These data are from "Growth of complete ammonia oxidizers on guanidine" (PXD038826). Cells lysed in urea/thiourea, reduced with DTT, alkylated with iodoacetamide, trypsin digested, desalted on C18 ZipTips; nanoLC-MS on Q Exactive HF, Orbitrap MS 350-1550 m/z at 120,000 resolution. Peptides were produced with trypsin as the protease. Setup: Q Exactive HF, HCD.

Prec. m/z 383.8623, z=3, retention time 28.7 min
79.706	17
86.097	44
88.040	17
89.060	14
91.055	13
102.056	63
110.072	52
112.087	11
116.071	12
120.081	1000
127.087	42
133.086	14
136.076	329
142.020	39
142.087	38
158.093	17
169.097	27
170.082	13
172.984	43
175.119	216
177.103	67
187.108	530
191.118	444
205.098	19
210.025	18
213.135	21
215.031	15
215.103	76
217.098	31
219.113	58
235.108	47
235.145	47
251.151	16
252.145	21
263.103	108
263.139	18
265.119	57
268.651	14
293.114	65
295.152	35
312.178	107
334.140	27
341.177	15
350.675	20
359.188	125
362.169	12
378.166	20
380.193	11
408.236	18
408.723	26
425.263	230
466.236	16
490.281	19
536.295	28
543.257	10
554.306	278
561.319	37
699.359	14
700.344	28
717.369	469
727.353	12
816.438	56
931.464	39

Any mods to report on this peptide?
No, none.

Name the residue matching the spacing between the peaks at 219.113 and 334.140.
The step is 115.027; aspartate (D) has residue mass 115.027 and matches it.

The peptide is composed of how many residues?
The peptide is 9 residues long.

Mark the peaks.
175.119 (y1 +R), 312.178 (y2 +H), 425.263 (y3 +L), 213.135 (y3++), 554.306 (y4 +E), 717.369 (y5 +Y), 359.188 (y5++), 816.438 (y6 +V), 408.723 (y6++), 931.464 (y7 +D), 466.236 (y7++), 219.113 (b2 +AF), 334.140 (b3 +D), 158.093 (y1-NH3), 295.152 (y2-NH3), 408.236 (y3-NH3), 536.295 (y4-H2O), 268.651 (y4-H2O++), 699.359 (y5-H2O), 700.344 (y5-NH3), 350.675 (y5-NH3++), 191.118 (a2), 187.108 (DV-CO internal), 215.103 (DV internal), 235.108 (FD-CO internal), 235.145 (VY-CO internal), 251.151 (LH internal), 263.103 (FD internal), 263.139 (VY internal), 265.119 (YE-CO internal), 293.114 (YE internal), 362.169 (FDV internal), 378.166 (DVY internal), 380.193 (ELH internal), 543.257 (YELH internal), 86.097 (L/I immonium), 88.040 (D immonium), 102.056 (E immonium), 110.072 (H immonium), 112.087 (R-NH3 immonium), 120.081 (F immonium), 136.076 (Y immonium)

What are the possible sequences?
AFDVYELHR (prob. 99%)

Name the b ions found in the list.
b2 and b3.

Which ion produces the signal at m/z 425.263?
m/z 425.263 is due to y3, that is, the last 3 residues (LHR), charge 1+.